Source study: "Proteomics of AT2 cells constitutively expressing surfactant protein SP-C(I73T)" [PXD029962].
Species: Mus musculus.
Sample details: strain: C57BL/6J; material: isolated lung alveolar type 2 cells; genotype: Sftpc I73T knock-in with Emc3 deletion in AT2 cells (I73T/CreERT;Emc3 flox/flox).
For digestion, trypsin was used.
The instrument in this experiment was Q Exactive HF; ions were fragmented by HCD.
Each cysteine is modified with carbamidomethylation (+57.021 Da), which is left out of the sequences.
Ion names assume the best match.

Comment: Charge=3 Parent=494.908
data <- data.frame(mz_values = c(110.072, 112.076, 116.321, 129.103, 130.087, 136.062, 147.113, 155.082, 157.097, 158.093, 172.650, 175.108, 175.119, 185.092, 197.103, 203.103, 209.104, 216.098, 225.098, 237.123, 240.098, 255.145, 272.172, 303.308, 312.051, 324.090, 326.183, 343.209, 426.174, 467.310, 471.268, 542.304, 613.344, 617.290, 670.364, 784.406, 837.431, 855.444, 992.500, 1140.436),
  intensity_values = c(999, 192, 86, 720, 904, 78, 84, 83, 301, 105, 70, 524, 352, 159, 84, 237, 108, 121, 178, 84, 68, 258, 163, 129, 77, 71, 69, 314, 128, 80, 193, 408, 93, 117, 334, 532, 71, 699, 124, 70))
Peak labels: y1 at 175.119, y2 at 272.172, y3 at 343.209, y4 at 471.268, y5 at 542.304, y6 at 613.344, y7 at 670.364, y8 at 784.406, y9 at 855.444, y10 at 992.500, b2 at 203.103, y1-NH3 at 158.093, y2-NH3 at 255.145, y3-NH3 at 326.183, b2-H2O at 185.092, a2 at 175.108, internal-SH-CO at 197.103, internal-HA at 209.104, internal-TN at 216.098, internal-SH at 225.098, internal-NSSH at 426.174, immonium H at 110.072
Assignment: TTNSSHANGAAQAPR
Estimated confidence: firm, 99%
Modified residues: none
Chemical formula: C58H95N23O23
Theoretical neutral mass: 1481.6971 Da
Intensity explained: 65%
Bond coverage: 11 of 14
Source protein: E3 ubiquitin-protein ligase UBR5 (Ubr5, Q80TP3)
Position in protein: 1692-1706
Residues the ladder does not order: N3-S5